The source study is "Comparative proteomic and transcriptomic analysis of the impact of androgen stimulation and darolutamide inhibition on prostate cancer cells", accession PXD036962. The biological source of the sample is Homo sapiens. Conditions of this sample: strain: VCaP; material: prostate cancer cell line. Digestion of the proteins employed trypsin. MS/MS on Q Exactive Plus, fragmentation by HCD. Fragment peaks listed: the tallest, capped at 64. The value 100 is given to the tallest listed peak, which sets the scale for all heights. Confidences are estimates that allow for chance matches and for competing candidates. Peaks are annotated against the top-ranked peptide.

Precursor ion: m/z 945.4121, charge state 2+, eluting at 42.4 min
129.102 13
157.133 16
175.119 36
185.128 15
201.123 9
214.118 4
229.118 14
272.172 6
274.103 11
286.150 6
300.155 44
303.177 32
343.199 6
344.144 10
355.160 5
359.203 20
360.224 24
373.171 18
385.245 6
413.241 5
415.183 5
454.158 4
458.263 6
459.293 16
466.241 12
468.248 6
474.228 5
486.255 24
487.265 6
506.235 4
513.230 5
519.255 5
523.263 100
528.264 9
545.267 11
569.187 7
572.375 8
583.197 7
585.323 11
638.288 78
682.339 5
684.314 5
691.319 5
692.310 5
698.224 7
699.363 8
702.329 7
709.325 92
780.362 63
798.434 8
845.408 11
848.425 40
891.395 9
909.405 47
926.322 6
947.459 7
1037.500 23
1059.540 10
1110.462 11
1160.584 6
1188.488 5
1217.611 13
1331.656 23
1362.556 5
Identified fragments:
  175.119 y1 +R
  303.177 y2 +Q
  466.241 y3 +Y
  523.263 y4 +G
  638.288 y5 +D
  709.325 y6 +A
  780.362 y7 +A
  909.405 y8 +E
  1037.500 y9 +K
  519.255 y9++
  1188.488 y10 +C[Trioxidation]
  1362.556 y12 +SS
  185.128 b2 +AL
  300.155 b3 +D
  413.241 b4 +L
  528.264 b5 +D
  702.329 b7 +SS
  1110.462 b10 +C[Trioxidation]KE
  286.150 y2-NH3
  506.235 y4-NH3
  691.319 y6-H2O
  891.395 y8-H2O
  684.314 b7-H2O
  157.133 a2
  385.245 a4
  201.123 internal LD-CO
  229.118 internal LD
  344.144 internal DLD
  454.158 internal SSC[Trioxidation]K
Likeliest peptide: ALDLDSSC[Trioxidation]KEAADGYQR (confidence 0.90)
Precursor mass error: -0.7 ppm
Intensity explained: 65%
Bonds covered: 14 of 16
Protein: Stress-induced-phosphoprotein 1 (STIP1, P31948)
Location: 454-470
Measured neutral mass: 1888.810 Da